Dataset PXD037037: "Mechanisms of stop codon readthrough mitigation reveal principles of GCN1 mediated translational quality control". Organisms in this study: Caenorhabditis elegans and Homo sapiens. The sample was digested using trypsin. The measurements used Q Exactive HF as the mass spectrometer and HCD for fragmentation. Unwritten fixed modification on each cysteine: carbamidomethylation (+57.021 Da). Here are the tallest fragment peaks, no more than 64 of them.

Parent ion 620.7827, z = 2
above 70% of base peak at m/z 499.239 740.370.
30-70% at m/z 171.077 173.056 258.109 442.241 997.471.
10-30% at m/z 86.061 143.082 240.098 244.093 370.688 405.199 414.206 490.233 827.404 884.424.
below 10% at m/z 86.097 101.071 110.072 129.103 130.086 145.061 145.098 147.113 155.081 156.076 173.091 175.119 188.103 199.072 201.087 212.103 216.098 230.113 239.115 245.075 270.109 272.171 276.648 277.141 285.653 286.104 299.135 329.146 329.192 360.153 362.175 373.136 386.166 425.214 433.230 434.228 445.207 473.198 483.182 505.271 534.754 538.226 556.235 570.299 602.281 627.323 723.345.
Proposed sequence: DGAP(+15.99)GSP(+15.99)GQP(+15.99)GPR
Assignment confidence: highly likely, 90%
PTMs: oxidation on P4, oxidation on P7 and oxidation on P10
Mass error: +2.3 ppm
Backbone bonds with an ion: 11 of 12
Source protein: Nematode cuticle collagen N-terminal domain-containing protein (col-122, Q22183)
Location: 240-252
Protein's organism: Caenorhabditis elegans
Precursor neutral mass: 1239.551 Da
Ions assigned: y_1 at 175.119, y_2 at 272.171, y_3 at 329.192, y_4 at 442.241, y_5 at 570.299, y_6 at 627.323, y_7 at 740.370, y_7(2+) at 370.688, y_8 at 827.404, y_8(2+) at 414.206, y_9 at 884.424, y_10 at 997.471, y_10(2+) at 499.239, y_11(2+) at 534.754, b_2 at 173.056, b_3 at 244.093, y_4-NH3 at 425.214, y_7-NH3 at 723.345, y_7-NH3(2+) at 362.175, y_8-H2O(2+) at 405.199, y_10-H2O(2+) at 490.233, b_6-H2O at 483.182, a_2 at 145.061, a_3 at 216.098, int. P(+15.99)G-CO at 143.082, int. GP at 155.081, int. P(+15.99)G at 171.077, int. SP(+15.99)-CO at 173.091, int. SP(+15.99) at 201.087, int. P(+15.99)GS-H2O at 240.098, int. P(+15.99)GS at 258.109, int. P(+15.99)GQ at 299.135, int. AP(+15.99)GS at 329.146, int. SP(+15.99)GQ at 386.166, int. P(+15.99)GSP(+15.99)GQ at 556.235, Imm-Q at 101.071